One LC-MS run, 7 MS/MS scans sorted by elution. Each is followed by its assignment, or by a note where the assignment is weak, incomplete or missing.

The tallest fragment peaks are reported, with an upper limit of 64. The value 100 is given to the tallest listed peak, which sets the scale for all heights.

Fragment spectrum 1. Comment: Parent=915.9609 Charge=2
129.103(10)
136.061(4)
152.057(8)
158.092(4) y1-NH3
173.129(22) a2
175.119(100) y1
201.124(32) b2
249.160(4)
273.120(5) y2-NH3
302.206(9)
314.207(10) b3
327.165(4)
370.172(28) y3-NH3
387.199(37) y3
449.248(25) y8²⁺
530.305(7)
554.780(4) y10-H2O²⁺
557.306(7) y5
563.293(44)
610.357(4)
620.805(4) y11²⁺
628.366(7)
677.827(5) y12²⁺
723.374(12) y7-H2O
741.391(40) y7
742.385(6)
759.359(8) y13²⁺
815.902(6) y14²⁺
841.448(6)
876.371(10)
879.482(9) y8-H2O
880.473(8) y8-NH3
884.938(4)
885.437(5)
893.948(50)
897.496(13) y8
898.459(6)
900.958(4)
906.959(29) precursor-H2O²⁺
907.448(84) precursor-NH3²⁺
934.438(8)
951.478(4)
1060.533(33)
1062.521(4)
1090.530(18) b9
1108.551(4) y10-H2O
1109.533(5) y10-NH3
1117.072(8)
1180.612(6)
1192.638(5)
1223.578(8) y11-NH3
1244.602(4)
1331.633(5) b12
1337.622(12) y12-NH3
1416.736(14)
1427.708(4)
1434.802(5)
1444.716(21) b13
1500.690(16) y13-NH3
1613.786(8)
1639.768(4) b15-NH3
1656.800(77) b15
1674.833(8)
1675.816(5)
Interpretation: TVIYNNNN[Deamidated]RPSGIPDR (0.90); TVIYNN[Deamidated]NNRPSGIPDR (0.10)
These differ only in where the modification sits.
Cleavages seen: 10 of 15; Protein match: Ig-like domain-containing protein (A0A452TR36)

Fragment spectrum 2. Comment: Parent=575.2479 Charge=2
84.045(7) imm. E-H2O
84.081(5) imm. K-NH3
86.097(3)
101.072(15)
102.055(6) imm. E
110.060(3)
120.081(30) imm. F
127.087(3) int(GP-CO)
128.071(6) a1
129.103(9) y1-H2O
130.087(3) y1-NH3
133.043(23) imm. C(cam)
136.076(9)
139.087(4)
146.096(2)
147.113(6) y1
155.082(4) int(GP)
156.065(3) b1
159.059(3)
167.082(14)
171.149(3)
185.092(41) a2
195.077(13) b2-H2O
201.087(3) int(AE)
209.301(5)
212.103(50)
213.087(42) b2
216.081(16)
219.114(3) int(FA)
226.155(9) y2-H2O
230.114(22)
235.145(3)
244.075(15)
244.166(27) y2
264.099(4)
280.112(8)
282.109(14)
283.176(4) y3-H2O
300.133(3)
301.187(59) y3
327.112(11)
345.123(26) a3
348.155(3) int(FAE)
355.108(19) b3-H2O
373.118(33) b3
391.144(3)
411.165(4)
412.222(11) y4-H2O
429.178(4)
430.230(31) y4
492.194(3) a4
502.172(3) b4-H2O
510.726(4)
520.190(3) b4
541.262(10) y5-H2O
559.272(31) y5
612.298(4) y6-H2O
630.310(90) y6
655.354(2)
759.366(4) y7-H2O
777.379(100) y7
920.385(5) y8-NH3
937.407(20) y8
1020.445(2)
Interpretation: [Delta:H(2)C(2)]-EGC[Carbamidomethyl]FAEEGPK (0.55)

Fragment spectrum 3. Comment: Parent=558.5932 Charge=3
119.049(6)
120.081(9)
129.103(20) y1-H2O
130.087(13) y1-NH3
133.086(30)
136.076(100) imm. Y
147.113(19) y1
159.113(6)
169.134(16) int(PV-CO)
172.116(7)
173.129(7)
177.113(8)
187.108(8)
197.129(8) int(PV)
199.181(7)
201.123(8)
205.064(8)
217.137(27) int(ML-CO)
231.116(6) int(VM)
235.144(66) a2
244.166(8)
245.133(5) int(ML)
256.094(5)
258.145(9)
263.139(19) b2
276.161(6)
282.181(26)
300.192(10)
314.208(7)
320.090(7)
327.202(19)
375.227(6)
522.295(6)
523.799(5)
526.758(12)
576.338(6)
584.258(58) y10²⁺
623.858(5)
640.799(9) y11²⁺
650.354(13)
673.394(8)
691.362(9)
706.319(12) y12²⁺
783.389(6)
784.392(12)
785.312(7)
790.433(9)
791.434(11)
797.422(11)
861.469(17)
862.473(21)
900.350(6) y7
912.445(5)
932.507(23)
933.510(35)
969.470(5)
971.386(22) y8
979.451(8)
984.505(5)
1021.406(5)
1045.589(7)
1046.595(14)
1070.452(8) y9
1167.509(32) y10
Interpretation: YVMLPVADQDNC[Carbamidomethyl]VK and a sodium ion in place of a proton (+21.982 Da), position not fixed by the fragments (0.90)

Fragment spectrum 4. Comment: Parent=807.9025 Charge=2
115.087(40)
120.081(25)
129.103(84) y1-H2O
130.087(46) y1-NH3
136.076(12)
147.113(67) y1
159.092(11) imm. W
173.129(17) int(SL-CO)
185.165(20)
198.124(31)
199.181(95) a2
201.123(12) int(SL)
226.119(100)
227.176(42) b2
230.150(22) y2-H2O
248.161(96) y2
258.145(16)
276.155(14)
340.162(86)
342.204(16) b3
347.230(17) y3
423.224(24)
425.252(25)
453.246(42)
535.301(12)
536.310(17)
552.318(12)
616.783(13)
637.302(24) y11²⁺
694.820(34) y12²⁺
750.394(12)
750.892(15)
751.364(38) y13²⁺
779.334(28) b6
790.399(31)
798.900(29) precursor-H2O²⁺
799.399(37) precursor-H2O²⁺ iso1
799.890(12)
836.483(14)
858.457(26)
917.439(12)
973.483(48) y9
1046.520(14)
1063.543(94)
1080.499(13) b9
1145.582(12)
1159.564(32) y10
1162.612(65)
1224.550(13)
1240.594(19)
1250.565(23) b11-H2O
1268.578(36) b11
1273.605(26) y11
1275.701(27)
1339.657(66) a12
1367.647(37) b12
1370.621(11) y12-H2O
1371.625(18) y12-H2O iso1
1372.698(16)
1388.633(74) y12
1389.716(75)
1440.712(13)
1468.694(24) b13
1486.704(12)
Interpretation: LLDNWDSLTSTVTK plus a sodium ion in place of a proton (+21.982 Da), site not determined (0.90)

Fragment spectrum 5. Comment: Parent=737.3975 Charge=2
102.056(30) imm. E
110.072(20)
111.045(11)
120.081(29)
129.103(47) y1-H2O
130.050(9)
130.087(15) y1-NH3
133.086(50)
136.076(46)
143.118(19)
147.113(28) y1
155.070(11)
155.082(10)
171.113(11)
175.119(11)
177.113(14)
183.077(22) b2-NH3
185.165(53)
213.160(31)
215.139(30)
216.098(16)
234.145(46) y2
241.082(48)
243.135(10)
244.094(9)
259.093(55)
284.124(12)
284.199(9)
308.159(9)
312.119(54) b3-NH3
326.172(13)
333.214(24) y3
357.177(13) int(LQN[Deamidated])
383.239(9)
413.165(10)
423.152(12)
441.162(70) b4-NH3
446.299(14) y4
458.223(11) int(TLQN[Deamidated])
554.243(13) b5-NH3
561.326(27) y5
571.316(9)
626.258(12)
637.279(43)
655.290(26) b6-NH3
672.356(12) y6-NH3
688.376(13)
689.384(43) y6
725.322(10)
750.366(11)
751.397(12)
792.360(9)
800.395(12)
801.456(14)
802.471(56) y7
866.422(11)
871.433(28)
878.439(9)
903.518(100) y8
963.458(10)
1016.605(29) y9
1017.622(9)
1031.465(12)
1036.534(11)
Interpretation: QAEELTLQN[Deamidated]LVSK (0.99)
Cleavages seen: 9 of 12; Protein match: Apolipoprotein A-II (APOA2, A0A384CVS6)

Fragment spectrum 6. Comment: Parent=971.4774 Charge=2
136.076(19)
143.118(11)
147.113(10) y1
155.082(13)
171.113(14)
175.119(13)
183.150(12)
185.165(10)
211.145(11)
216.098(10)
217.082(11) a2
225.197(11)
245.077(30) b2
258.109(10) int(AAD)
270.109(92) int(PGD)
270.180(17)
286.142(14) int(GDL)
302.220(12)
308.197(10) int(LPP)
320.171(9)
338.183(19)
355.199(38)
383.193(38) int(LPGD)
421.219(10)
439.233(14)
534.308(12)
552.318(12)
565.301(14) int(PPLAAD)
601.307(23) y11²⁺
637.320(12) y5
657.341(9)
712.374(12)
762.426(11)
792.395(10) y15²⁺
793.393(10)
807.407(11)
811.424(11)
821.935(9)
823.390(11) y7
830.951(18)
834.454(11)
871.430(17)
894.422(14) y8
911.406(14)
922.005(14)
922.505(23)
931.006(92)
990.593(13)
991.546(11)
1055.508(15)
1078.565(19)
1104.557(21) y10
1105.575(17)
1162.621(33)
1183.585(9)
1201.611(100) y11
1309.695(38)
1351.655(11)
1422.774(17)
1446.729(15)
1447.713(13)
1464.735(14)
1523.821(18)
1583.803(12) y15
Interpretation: DELPGDLPPLAADFVEDK isolated at M+1 (0.85)
Cleavages seen: 8 of 17

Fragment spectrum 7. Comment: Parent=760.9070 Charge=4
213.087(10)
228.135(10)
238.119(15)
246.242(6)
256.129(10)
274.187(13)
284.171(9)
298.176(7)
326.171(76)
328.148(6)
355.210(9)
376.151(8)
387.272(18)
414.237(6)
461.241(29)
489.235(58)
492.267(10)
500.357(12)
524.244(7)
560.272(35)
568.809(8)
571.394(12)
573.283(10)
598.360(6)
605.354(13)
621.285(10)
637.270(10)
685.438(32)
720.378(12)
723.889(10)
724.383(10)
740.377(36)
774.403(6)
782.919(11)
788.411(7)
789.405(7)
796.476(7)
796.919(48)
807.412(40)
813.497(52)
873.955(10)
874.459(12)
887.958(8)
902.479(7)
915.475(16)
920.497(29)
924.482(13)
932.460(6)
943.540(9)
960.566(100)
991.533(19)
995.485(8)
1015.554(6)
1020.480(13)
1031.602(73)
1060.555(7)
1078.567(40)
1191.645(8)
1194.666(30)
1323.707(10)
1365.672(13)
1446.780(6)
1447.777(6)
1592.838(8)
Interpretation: not identified

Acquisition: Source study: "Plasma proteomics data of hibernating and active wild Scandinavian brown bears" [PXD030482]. Species of origin: Ursus arctos arctos. Sample conditions: material: blood plasma (EDTA); extract: 50K MWCO filter permeate. The sample was digested using trypsin. The instrument was Q Exactive HF, and the fragmentation method was HCD.